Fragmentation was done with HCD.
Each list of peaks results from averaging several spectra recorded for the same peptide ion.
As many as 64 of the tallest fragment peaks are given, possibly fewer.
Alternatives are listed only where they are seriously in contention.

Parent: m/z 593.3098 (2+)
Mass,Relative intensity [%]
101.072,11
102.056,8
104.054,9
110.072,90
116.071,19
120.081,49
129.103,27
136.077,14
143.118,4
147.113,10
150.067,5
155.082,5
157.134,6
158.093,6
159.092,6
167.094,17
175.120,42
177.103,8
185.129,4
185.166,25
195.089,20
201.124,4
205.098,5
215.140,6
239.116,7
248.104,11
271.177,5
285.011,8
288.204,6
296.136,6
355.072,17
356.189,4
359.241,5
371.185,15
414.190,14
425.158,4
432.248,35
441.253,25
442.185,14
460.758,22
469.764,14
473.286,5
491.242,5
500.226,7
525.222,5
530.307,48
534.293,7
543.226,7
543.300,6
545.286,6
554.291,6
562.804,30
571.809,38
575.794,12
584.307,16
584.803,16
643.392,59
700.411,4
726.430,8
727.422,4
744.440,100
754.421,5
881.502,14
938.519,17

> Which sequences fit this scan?
(carb)-GFGHTLGNALR, 0.99

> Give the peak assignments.
110.072 [H immonium]; 120.081 [F immonium]; 157.134 [internal AL-CO]; 158.093 [y1-NH3]; 167.094 [internal GH-CO]; 175.120 [y1]; 177.103 [internal FG-CO]; 185.129 [internal AL]; 195.089 [internal GH]; 205.098 [internal FG]; 215.140 [internal TL]; 239.116 [internal HT]; 248.104 [b2]; 271.177 [y2-NH3]; 288.204 [y2]; 296.136 [internal GHT]; 356.189 [internal LGNA]; 359.241 [y3]; 414.190 [a4]; 432.248 [y8-H2O^2+]; 441.253 [y8^2+]; 442.185 [b4]; 460.758 [y9-H2O^2+]; 469.764 [y9^2+]; 473.286 [y4]; 525.222 [b5-H2O]; 530.307 [y5]; 534.293 [y10-H2O^2+]; 543.300 [y10^2+]; 584.307 [p-H2O^2+]; 584.803 [p-NH3^2+]; 643.392 [y6]; 726.430 [y7-H2O]; 727.422 [y7-H2O isotope]; 744.440 [y7]; 881.502 [y8]; 938.519 [y9]

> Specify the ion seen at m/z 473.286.
That's y4 at m/z 473.286, in other words the last 4 residues (NALR), charge 1+.

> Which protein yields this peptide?
DNA-directed RNA polymerase subunit alpha (rpoA, P0A7Z4), residues 34 to 44.

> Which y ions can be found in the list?
y1, y2, y3, y4, y5, y6, y7, y8, y9 and y10.